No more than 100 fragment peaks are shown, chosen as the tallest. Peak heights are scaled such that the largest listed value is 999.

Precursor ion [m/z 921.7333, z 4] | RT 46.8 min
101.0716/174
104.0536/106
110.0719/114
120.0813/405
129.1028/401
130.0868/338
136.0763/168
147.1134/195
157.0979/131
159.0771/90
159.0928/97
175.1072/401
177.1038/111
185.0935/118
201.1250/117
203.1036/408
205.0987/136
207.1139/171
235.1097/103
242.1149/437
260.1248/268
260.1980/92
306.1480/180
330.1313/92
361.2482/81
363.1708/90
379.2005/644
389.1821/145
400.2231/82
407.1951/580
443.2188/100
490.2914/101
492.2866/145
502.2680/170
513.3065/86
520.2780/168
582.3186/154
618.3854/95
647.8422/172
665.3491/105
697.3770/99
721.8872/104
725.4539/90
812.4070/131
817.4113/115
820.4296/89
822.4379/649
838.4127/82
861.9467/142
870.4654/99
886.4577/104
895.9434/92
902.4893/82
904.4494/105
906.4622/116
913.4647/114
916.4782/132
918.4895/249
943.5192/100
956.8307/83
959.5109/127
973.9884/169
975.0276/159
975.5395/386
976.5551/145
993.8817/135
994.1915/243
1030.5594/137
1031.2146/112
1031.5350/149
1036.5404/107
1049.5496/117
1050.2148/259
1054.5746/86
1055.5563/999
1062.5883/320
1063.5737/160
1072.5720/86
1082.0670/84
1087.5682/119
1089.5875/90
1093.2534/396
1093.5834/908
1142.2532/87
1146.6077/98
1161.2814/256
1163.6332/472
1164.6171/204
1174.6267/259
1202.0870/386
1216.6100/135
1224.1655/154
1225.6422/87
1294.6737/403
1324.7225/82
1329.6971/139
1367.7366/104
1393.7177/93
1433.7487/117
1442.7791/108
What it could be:
#1 TTGFIGQNMSSIVGKDVIIVDDVMTSGNSVKETIK, almost certain
Modified residues: none
Elemental formula: C158H267N41O55S2
Calculated monoisotopic mass: 3682.8798 Da
Mass error: +6.6 ppm
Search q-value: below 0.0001
From protein: Transcriptional regulator GfcR (gfcR, Q6M139)
Assigned peaks: 101.07 (Imm-Q) | 104.05 (Imm-M) | 120.08 (Imm-F) | 129.10 (y1-H2O) | 130.09 (y1-NH3) | 147.11 (y1) | 157.10 (internal VG) | 159.08 (internal TG) | 175.11 (a2) | 177.10 (internal GF-CO) | 185.09 (b2-H2O) | 201.13 (internal SI) | 203.10 (b2) | 205.10 (internal GF) | 242.11 (b3-H2O) | 260.12 (b3) | 260.20 (y2) | 306.15 (internal TGF) | 330.13 (internal VDD) | 361.25 (y3) | 379.20 (a4) | 389.18 (b4-H2O) | 400.22 (internal VGKD) | 407.20 (b4) | 443.22 (internal IVDD) | 490.29 (y4) | 492.29 (a5) | 502.27 (b5-H2O) | 520.28 (b5) | 582.32 (y11++) | 618.39 (y5) | 647.84 (y12++) | 697.38 (y13++) | 812.41 (y15++) | 861.95 (y16++) | 916.48 (b18-NH3++) | 918.49 (y17++) | 975.03 (y18++) | 975.54 (y9) | 1036.54 (y29+++) | 1055.56 (y30+++) | 1062.59 (y10) | 1082.07 (y20++) | 1093.25 (y31+++) | 1093.58 (y31+++ isotope) | 1142.25 (b33+++) | 1146.61 (y11-NH3) | 1161.28 (y33+++) | 1163.63 (y11) | 1174.63 (y22++) | 1224.17 (y23++) | 1294.67 (y12) | 1367.74 (y26++) | 1393.72 (y13)

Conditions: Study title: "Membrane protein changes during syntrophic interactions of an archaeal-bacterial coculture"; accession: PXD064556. Species in the dataset: Nitratidesulfovibrio vulgaris str. Hildenborough and Methanococcus maripaludis S2. Sample conditions: material: whole cells; medium: CCMA medium, anaerobic, 37 °C; time: stationary phase. Protease for the digest: trypsin. Run on Orbitrap Exploris 480, fragmented with HCD.